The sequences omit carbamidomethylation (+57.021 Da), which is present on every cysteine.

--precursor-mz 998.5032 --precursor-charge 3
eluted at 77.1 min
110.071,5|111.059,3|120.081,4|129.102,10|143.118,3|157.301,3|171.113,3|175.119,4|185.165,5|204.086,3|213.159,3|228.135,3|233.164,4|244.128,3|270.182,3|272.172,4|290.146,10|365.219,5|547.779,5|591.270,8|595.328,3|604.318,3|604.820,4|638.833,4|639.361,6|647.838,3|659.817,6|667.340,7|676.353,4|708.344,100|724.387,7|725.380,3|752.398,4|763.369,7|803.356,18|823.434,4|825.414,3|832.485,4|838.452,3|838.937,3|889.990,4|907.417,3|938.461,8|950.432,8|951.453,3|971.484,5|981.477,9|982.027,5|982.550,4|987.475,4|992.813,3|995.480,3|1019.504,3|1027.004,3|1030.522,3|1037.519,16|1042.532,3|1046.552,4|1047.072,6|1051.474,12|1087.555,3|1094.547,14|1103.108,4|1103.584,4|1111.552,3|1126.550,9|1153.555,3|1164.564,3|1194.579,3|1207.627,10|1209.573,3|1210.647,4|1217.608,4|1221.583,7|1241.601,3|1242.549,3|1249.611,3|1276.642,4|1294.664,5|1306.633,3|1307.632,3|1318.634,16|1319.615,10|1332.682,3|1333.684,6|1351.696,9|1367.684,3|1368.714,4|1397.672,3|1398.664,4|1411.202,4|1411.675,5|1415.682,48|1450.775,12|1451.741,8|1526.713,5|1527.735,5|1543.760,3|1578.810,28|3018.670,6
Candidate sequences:
- VLSVSHEADVGLSGVQPPGLTFPDSVDDR 99%
Mass error: +3.3 ppm; Matched intensity: 68%; Backbone bonds with an ion: 20 of 28; Protein: GRIP and coiled-coil domain-containing protein 1 (Gcc1, Q9D4H2); Location: 58-86; Measured neutral mass: 2992.488 Da
Annotation:
mz,ion
110.071,imm H
120.081,imm F
143.118,int GL-CO
171.113,int GL
175.119,y1
185.165,a2
213.159,b2
228.135,int VQ
244.128,int SGV
270.182,int VGL
290.146,y2
365.219,int PPGL
547.779,b11(2+)
591.270,y5
604.318,b12(2+)
604.820,b12(2+)+i
638.833,b13-H2O(2+)
647.838,b13(2+)
659.817,y12(2+)
667.340,b14-H2O(2+)
676.353,b14(2+)
708.344,y13(2+)
752.398,b7
763.369,y14-H2O(2+)
803.356,y7
823.434,b8
838.452,b17(2+)
938.461,b9
950.432,y8
992.813,precursor-NH3(3+)
1019.504,b10-H2O
1037.519,b10
1051.474,y9
1087.555,b22-NH3(2+)
1094.547,b11
1164.564,y10
1207.627,b12
1221.583,y11
1276.642,b13-H2O
1294.664,b13
1318.634,y12
1333.684,b14-H2O
1351.696,b14
1397.672,y13-H2O
1398.664,y13-NH3
1415.682,y13
1450.775,b15
1526.713,y14-NH3
1543.760,y14
1578.810,b16

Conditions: Source species: Mus musculus. The study asks how loss of TNFα in muscle affects myoblast differentiation and which proteins in the TNFα pathway change. Primary myoblasts from floxed control and TNFα conditional knockout mice were differentiated for 2 days, and their nuclear and cytoplasmic proteins were profiled separately. Nuclear/cytoplasmic protein kit extraction, sonication, acetone precipitation, trypsin digestion, DTT/IAA; nanoLC (EASY-nLC 1200, 25 cm C18, 90 min gradient) on Orbitrap Exploris 480 with FAIMS (-45/-65 V), DDA top-25 HCD. Sample conditions: material: primary myoblasts; genotype: floxed control (Tnf flox); time: 2 days differentiation; extract: cytoplasmic protein fraction. Peptides were generated by digestion with trypsin. Setup: Orbitrap Exploris 480, HCD.